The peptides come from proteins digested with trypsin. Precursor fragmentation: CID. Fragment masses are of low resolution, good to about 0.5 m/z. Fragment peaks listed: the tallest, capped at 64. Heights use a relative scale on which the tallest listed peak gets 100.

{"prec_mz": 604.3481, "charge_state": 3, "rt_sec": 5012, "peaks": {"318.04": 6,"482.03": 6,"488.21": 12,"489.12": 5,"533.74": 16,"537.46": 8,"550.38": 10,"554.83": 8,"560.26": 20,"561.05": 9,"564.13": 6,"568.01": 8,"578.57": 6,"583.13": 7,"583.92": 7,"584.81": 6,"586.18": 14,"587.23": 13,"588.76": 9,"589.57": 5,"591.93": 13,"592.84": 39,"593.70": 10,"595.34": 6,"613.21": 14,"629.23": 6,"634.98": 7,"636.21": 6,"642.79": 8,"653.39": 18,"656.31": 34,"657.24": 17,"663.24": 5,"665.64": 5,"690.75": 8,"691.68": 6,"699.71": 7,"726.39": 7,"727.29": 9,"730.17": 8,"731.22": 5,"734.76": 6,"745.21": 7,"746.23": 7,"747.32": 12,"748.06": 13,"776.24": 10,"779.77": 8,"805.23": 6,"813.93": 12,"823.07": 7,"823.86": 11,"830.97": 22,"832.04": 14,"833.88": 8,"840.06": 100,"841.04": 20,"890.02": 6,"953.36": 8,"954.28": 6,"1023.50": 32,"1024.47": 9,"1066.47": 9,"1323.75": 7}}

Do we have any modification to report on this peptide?
No modification to report.

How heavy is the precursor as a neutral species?
Subtract 1.00728 from the m/z and multiply the result by 3: 1810.022 Da.

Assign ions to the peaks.
y3 (318.04); y5 (488.21); y5 iso1 (489.12); b10²⁺ (533.74); y12²⁺ (578.57); y13²⁺ (634.98); b13-H2O²⁺ (653.39); b6 (656.31); b6 iso1 (657.24); y8-H2O (727.29); y8 (745.21); b15²⁺ (747.32); b16²⁺ (776.24); y16²⁺ (813.93); b17-H2O²⁺ (830.97); b17²⁺ (840.06); b9 (953.36); b9 iso1 (954.28); b10 (1066.47); b13 (1323.75)

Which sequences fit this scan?
AITQELPSLLGSIGLGKN
Match probability: 99%